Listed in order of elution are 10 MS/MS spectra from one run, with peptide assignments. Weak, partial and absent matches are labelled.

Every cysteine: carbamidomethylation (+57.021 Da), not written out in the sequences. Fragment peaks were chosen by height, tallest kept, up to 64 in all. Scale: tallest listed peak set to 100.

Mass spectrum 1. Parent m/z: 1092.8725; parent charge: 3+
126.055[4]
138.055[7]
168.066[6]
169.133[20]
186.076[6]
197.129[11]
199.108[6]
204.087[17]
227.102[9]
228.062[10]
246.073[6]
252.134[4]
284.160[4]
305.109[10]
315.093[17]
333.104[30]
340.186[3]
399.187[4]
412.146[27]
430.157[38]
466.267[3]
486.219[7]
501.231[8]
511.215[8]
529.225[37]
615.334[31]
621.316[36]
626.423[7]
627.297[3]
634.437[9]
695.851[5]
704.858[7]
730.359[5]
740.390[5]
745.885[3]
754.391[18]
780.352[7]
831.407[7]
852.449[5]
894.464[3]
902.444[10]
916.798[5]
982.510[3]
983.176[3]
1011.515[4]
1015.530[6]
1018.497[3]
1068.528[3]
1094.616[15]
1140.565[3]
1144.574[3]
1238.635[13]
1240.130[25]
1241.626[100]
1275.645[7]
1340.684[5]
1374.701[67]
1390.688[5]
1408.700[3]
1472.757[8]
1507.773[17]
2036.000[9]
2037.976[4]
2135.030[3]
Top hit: [Carbamyl]-SDSPVPTAPTSGGPKPSTASAVPELATDPELEK (confidence 90%)
Precursor mass error: -2.7 ppm
Annotated peaks: [(169.133, "internal PV-CO"), (197.129, "internal PV"), (199.108, "internal PT"), (227.102, "internal PE"), (228.062, "b2-H2O"), (246.073, "b2"), (284.160, "internal SPV"), (305.109, "a3"), (315.093, "b3-H2O"), (333.104, "b3"), (340.186, "internal PEL"), (399.187, "internal DSPV"), (412.146, "b4-H2O"), (430.157, "b4"), (466.267, "internal PVPTA"), (501.231, "a5"), (511.215, "b5-H2O"), (529.225, "b5"), (615.334, "y5"), (621.316, "y11^2"), (627.297, "internal PELATD"), (730.359, "y6"), (780.352, "b8-H2O"), (831.407, "y7"), (902.444, "y8"), (1015.530, "y9"), (1018.497, "b22^2"), (1144.574, "y10"), (1240.130, "y25^2"), (1241.626, "y11"), (1275.645, "y26^2"), (1340.684, "y12"), (1374.701, "y28^2"), (1472.757, "y30^2"), (1507.773, "y31-NH3^2"), (2036.000, "b22")]

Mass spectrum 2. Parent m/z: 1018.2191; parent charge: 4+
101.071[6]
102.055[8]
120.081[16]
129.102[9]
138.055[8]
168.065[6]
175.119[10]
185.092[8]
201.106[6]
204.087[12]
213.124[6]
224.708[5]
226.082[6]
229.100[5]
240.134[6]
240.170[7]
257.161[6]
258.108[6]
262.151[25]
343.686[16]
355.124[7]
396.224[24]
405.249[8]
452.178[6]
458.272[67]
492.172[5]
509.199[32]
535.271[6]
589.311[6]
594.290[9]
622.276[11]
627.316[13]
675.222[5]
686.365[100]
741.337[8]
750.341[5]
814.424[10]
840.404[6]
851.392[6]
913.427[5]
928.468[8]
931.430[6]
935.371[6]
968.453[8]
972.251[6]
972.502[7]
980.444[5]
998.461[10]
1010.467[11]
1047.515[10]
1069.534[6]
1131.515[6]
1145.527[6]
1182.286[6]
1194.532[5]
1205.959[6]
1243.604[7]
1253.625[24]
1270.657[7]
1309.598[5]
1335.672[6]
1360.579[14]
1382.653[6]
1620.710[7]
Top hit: QNEPGLQTEDVQKPPLQMDN[Deamidated]SVFLDDDSNQPMPVSR (confidence 30%) or QNEPGLQTEDVQKPPLQMDNSVFLDDDSNQPMPVSR isolated at M+1 (confidence 15%) or QNEPGLQTEDVQKPPLQ[Deamidated]MDNSVFLDDDSNQPMPVSR (confidence 15%) or QNEPGLQTEDVQ[Deamidated]KPPLQMDNSVFLDDDSNQPMPVSR (confidence 15%) or something else (confidence 25%)
Annotated peaks for the first candidate: [(101.071, "a1"), (102.055, "immonium E"), (120.081, "immonium F"), (175.119, "y1"), (201.106, "internal PM-CO"), (226.082, "b2-NH3"), (229.100, "internal PM"), (257.161, "internal QK"), (262.151, "y2"), (343.686, "y6^2"), (355.124, "b3-NH3"), (396.224, "internal PGLQ"), (452.178, "b4-NH3"), (458.272, "y4"), (509.199, "b5-NH3"), (589.311, "y5"), (686.365, "y6"), (750.341, "b7-NH3"), (814.424, "y7"), (851.392, "b8-NH3"), (928.468, "y8"), (1194.532, "b11-NH3"), (1360.579, "y12")]

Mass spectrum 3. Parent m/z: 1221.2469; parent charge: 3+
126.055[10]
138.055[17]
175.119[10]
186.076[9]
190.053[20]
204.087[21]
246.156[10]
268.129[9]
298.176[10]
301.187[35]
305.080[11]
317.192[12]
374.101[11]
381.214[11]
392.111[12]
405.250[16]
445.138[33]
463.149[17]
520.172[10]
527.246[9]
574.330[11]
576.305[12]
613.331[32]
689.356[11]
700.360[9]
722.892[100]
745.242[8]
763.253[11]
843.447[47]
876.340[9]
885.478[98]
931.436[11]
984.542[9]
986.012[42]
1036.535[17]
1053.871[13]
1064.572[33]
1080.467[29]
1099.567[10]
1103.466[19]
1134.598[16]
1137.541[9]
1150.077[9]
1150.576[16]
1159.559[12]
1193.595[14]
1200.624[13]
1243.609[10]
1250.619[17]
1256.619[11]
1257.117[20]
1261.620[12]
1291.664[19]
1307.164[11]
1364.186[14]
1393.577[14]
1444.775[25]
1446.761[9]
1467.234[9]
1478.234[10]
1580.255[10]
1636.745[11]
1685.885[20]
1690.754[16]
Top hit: AMVADNSLYDPESPVTPSTPGSPPVSPGPLSPGGTPGK isolated at M+1 (confidence 90%)
Annotated peaks: [(298.176, "internal PVT"), (301.187, "y3"), (381.214, "internal SPPV"), (527.246, "internal PSTPGS"), (576.305, "y13^2"), (613.331, "y7"), (700.360, "y8"), (722.892, "y16^2"), (843.447, "y19^2"), (986.012, "y22^2"), (1036.535, "y23^2"), (1064.572, "y12"), (1080.467, "b10"), (1134.598, "y25^2"), (1444.775, "y16"), (1478.234, "y31-NH3^2"), (1685.885, "y19"), (1690.754, "b16")]

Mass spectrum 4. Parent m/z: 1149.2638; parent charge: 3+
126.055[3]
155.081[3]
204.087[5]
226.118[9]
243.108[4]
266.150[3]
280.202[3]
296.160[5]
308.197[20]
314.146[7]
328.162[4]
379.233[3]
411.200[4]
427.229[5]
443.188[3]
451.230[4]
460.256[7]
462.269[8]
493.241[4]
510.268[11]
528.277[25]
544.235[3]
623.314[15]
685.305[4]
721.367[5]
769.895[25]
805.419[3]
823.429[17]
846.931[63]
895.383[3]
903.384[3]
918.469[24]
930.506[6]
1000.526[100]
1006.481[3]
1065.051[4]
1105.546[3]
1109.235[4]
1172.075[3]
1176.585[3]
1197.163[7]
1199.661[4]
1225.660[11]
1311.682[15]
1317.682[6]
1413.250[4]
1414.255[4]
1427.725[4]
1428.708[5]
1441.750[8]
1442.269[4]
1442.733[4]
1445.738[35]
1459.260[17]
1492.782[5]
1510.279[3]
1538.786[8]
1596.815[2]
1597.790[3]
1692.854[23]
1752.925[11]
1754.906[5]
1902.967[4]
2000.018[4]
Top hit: AAGQVTPPTPPQTAQPPLPGPPPAAVEMAMQIQR isolated at M+1 (confidence 90%)
Annotated peaks: [(155.081, "internal PG"), (226.118, "internal PQ"), (266.150, "internal PPA"), (296.160, "internal TPP"), (308.197, "internal PPL"), (328.162, "b4"), (427.229, "b5"), (462.269, "internal PPLPG"), (510.268, "b6-H2O"), (528.277, "b6"), (623.314, "internal PPQTAQ"), (721.367, "y13^2"), (769.895, "y14^2"), (805.419, "b9-H2O"), (823.429, "b9"), (846.931, "y16^2"), (1000.526, "y19^2"), (1006.481, "y8"), (1105.546, "y9"), (1176.585, "y10"), (1311.682, "y25^2"), (1317.682, "b14"), (1427.725, "b15-H2O"), (1428.708, "b15-NH3"), (1445.738, "b15"), (1459.260, "y28^2"), (1538.786, "y14"), (1692.854, "y16"), (1752.925, "b18")]

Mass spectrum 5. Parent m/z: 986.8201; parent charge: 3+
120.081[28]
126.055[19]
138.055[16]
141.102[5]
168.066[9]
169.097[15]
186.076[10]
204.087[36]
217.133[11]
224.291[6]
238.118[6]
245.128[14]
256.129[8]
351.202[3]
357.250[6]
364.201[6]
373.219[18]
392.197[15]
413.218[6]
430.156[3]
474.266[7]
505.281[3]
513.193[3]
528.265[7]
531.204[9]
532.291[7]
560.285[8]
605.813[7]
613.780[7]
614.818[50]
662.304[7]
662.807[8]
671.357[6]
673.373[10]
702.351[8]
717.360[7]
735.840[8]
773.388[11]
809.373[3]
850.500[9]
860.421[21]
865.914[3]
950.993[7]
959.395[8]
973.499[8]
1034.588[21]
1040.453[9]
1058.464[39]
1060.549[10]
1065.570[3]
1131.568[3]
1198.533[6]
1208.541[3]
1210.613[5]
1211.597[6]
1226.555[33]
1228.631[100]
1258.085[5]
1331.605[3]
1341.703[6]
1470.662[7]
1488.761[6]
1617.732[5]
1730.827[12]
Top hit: N[Deamidated]QGETPTTEVPAPFFLPASLSANNTPTR (confidence 65%) or NQ[Deamidated]GETPTTEVPAPFFLPASLSANNTPTR (confidence 30%)
Too few site-determining ions to place the modification firmly.
Annotated peaks for the first candidate: [(120.081, "immonium F"), (141.102, "internal PA-CO"), (169.097, "internal PA"), (217.133, "internal PF-CO"), (238.118, "internal PAS-H2O"), (245.128, "internal PF"), (256.129, "internal PAS"), (373.219, "y3"), (392.197, "internal PFF"), (413.218, "internal PAPF"), (430.156, "b4"), (474.266, "y4"), (505.281, "internal PFFL"), (513.193, "b5-H2O"), (528.265, "internal PTTEV"), (531.204, "b5"), (560.285, "internal PAPFF"), (605.813, "y12-H2O^2"), (614.818, "y12^2"), (671.357, "y13^2"), (673.373, "internal PAPFFL"), (702.351, "y6"), (773.388, "y7"), (860.421, "y8"), (950.993, "y18^2"), (959.395, "b9"), (973.499, "y9"), (1040.453, "b10-H2O"), (1058.464, "b10"), (1060.549, "y10"), (1131.568, "y11"), (1208.541, "b12-H2O"), (1210.613, "y12-H2O"), (1211.597, "y12-NH3"), (1226.555, "b12"), (1228.631, "y12"), (1341.703, "y13"), (1470.662, "b14"), (1488.761, "y14"), (1617.732, "b15"), (1730.827, "b16")]

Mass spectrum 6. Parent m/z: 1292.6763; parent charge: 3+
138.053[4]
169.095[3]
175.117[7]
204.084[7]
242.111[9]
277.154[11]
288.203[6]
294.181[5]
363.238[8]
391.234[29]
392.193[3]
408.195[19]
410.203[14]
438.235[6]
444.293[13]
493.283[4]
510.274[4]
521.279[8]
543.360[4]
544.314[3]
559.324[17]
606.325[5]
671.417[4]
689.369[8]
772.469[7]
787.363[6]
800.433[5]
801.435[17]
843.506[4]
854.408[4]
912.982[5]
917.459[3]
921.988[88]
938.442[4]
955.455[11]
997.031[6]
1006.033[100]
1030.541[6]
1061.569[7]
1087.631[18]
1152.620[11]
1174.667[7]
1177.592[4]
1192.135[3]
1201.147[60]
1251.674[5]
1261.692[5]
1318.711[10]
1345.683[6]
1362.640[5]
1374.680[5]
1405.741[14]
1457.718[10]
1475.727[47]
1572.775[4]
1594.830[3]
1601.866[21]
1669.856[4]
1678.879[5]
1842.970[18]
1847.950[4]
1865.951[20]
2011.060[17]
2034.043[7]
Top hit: YLMLPAPMLGSAETPPPVPAPGSPVSGSSPFATQVGVIR (confidence 99%)
Precursor mass error: +1.8 ppm
Annotated peaks: [(175.117, "y1"), (242.111, "internal PGS"), (277.154, "b2"), (288.203, "y2"), (294.181, "internal PPV"), (391.234, "internal PPPV"), (408.195, "b3"), (410.203, "internal PAPGS"), (438.235, "internal PGSPV"), (444.293, "y4"), (493.283, "a4"), (510.274, "internal PAPML"), (521.279, "b4"), (543.360, "y5"), (544.314, "y10^2"), (559.324, "internal PPPVPA"), (671.417, "y6"), (689.369, "b6"), (772.469, "y7"), (801.435, "y16^2"), (843.506, "y8"), (912.982, "y19-H2O^2"), (917.459, "b8"), (921.988, "y19^2"), (997.031, "y21-H2O^2"), (1006.033, "y21^2"), (1030.541, "b9"), (1087.631, "y10"), (1152.620, "y24^2"), (1174.667, "y11"), (1192.135, "y25-H2O^2"), (1201.147, "y25^2"), (1251.674, "y26^2"), (1261.692, "y12"), (1318.711, "y13"), (1374.680, "b13"), (1405.741, "y14"), (1457.718, "b14-H2O"), (1475.727, "b14"), (1572.775, "b15"), (1601.866, "y16"), (1842.970, "y19"), (1847.950, "b18-H2O"), (1865.951, "b18"), (2011.060, "y21"), (2034.043, "b20")]

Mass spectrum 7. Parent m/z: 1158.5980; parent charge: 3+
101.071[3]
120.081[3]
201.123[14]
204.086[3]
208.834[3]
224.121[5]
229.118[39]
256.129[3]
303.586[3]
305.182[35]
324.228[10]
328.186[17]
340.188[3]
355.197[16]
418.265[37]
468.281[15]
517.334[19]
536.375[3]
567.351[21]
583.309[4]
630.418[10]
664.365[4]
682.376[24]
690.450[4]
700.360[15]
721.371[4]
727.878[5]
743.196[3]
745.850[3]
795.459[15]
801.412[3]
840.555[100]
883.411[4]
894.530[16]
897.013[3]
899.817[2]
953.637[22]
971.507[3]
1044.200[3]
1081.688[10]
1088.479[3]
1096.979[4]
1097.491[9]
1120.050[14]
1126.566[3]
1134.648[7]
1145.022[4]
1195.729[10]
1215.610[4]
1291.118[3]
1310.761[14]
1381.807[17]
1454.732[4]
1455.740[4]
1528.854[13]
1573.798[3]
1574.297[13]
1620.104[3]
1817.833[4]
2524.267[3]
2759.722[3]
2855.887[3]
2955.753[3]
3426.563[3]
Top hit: DLVPTGVLVTN[Deamidated]GDYDQEQFADNQIPLLVIGTK (confidence 85%) or DLVPTGVLVTNGDYDQ[Deamidated]EQFADNQIPLLVIGTK (confidence 10%)
Too few site-determining ions to place the modification firmly.
Precursor mass error: +3.1 ppm
Annotated peaks for the first candidate: [(101.071, "immonium Q"), (120.081, "immonium F"), (201.123, "a2"), (229.118, "b2"), (256.129, "internal PTG"), (305.182, "y3"), (324.228, "internal IPL"), (328.186, "b3"), (355.197, "internal VPTG"), (418.265, "y4"), (468.281, "internal PTGVL"), (517.334, "y5"), (567.351, "internal PTGVLV"), (583.309, "b6"), (630.418, "y6"), (664.365, "b7-H2O"), (682.376, "b7"), (795.459, "b8"), (840.555, "y8"), (894.530, "b9"), (953.637, "y9"), (1081.688, "y10"), (1195.729, "y11"), (1310.761, "y12"), (1381.807, "y13"), (1573.798, "y29^2"), (1817.833, "b17")]

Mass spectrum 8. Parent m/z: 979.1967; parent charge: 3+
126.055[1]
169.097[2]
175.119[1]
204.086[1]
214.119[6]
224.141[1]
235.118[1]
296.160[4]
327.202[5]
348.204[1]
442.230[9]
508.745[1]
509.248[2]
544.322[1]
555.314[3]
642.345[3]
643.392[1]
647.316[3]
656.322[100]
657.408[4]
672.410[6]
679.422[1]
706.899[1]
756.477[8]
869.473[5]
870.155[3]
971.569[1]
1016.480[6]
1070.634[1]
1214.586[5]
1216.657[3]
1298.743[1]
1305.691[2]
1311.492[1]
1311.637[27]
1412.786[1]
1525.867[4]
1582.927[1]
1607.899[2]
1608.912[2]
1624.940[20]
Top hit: [Carbamyl]-GIIDLSQVPHLPVLVPPTPGTPATAMDR (confidence 90%)
Precursor mass error: +1.6 ppm
Annotated peaks: [(169.097, "internal PA"), (175.119, "y1"), (214.119, "b2"), (235.118, "internal PH"), (296.160, "internal PPT"), (327.202, "b3"), (348.204, "internal PHL"), (442.230, "b4"), (508.745, "y10^2"), (544.322, "internal PHLPV"), (555.314, "b5"), (642.345, "b6"), (647.316, "y13-H2O^2"), (656.322, "y13^2"), (657.408, "internal PHLPVL"), (706.899, "b13^2"), (869.473, "b8"), (1016.480, "y10"), (1214.586, "y12"), (1216.657, "b11"), (1311.637, "y13"), (1412.786, "b13"), (1525.867, "b14"), (1624.940, "b15")]

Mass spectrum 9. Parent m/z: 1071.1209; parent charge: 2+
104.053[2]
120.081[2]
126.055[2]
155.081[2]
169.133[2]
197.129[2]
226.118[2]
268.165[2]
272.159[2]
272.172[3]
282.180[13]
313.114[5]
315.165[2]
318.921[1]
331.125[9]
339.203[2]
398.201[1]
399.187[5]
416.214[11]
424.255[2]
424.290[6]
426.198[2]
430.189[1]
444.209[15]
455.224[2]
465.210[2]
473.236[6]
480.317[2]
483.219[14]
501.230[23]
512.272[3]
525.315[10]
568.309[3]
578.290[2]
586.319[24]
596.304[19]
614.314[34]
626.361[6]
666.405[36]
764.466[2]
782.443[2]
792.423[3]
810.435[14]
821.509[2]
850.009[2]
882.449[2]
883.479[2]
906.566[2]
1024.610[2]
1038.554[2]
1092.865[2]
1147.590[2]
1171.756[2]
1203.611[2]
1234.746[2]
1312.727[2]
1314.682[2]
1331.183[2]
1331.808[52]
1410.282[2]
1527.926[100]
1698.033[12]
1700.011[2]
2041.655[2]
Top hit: N[Deamidated]GSAIGLPVPPITALITPGPVR (confidence 90%)
Precursor mass error: +0.8 ppm
Annotated peaks: [(155.081, "internal PG"), (169.133, "internal PV-CO"), (197.129, "internal PV"), (268.165, "internal GLP"), (272.159, "internal SAI"), (313.114, "b4-H2O"), (331.125, "b4"), (416.214, "a5"), (426.198, "b5-H2O"), (444.209, "b5"), (473.236, "a6"), (483.219, "b6-H2O"), (501.230, "b6"), (525.315, "y5"), (586.319, "a7"), (596.304, "b7-H2O"), (614.314, "b7"), (626.361, "y6"), (666.405, "y13^2"), (764.466, "y15^2"), (782.443, "a9"), (792.423, "b9-H2O"), (810.435, "b9"), (1024.610, "y10"), (1234.746, "y12"), (1331.808, "y13"), (1527.926, "y15"), (1698.033, "y17")]

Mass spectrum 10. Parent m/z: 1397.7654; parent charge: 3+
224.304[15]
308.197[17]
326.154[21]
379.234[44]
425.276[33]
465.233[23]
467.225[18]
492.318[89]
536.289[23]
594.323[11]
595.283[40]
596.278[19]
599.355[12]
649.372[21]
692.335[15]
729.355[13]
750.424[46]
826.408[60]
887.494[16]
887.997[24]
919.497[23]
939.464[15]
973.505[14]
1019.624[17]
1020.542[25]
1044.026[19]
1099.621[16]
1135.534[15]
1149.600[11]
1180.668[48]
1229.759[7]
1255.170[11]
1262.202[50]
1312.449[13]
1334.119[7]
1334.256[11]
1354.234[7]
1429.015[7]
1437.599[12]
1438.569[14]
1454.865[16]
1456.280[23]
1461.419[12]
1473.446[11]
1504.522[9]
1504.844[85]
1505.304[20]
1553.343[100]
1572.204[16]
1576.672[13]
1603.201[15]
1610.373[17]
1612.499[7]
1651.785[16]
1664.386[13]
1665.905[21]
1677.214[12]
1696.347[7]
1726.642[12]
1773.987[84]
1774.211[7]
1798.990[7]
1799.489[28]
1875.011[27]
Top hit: [Gln->pyro-Glu]-QLGGQQPPLALPPPPPLPLPLPLPQPPPPQPPADEQPEPR (confidence 90%)
Precursor mass error: +4.2 ppm
Annotated peaks: [(308.197, "internal PPL"), (379.234, "internal PPLA"), (467.225, "b5"), (492.318, "internal PPLAL"), (595.283, "b6"), (599.355, "internal PPPPPL"), (692.335, "b7"), (729.355, "y13^2"), (826.408, "y15^2"), (973.505, "b10"), (1044.026, "y19^2"), (1135.534, "y10"), (1456.280, "y27^2"), (1553.343, "y29^2"), (1651.785, "y15"), (1798.990, "y34^2"), (1799.489, "y34^2 isotope")]

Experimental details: The biological material was derived from Homo sapiens. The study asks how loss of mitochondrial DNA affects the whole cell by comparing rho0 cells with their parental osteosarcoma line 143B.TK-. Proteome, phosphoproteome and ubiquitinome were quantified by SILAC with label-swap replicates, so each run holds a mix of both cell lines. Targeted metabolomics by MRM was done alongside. Sample details: material: cells; strain: 143B.TK- and its rho0 derivative (mixed); method: SILAC labelling, Q Exactive; silac mix: rho0 cells versus parental 143B.TK- cells. Proteolysis: trypsin. The fragments were produced by HCD.